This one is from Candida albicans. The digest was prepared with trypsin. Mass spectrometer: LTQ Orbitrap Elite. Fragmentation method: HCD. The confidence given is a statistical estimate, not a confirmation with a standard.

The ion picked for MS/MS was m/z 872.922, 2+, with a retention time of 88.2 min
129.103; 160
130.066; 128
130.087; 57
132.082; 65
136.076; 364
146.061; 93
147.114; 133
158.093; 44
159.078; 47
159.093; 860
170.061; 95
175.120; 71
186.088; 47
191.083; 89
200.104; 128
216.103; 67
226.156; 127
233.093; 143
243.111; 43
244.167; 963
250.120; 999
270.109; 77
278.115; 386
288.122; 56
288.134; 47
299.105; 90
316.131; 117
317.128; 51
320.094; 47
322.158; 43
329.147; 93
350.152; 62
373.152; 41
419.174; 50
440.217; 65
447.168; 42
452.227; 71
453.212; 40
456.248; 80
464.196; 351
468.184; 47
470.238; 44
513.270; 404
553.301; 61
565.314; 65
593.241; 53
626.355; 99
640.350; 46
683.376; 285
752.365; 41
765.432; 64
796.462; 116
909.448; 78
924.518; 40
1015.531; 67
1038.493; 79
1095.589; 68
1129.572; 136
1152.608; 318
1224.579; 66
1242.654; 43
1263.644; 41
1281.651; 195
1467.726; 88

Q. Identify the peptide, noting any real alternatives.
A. NYWEGGNQLGLGPDPK (99%)

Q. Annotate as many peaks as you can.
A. 129.103 is y_1-H2O, 130.087 is y_1-NH3, 136.076 is imm Y, 147.114 is y_1, 159.093 is imm W, 226.156 is y_2-H2O, 243.111 is internal NQ, 244.167 is y_2, 250.120 is a_2, 270.109 is internal GPD, 278.115 is b_2, 288.134 is internal WE-CO, 316.131 is internal WE, 322.158 is internal YW-CO, 350.152 is internal YW, 373.152 is internal WEG, 447.168 is b_3-NH3, 456.248 is y_4, 464.196 is b_3, 513.270 is y_5, 593.241 is b_4, 626.355 is y_6, 683.376 is y_7, 796.462 is y_8, 924.518 is y_9, 1095.589 is y_11, 1152.608 is y_12, 1263.644 is y_13-H2O, 1281.651 is y_13, 1467.726 is y_14

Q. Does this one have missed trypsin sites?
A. Zero.

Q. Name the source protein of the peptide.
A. Phm7p (PHM7, A0A1D8PI19), residues 728 to 743.

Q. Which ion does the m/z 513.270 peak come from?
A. For m/z 513.270, the assignment is y_5: the last 5 residues (GPDPK), charge 1+.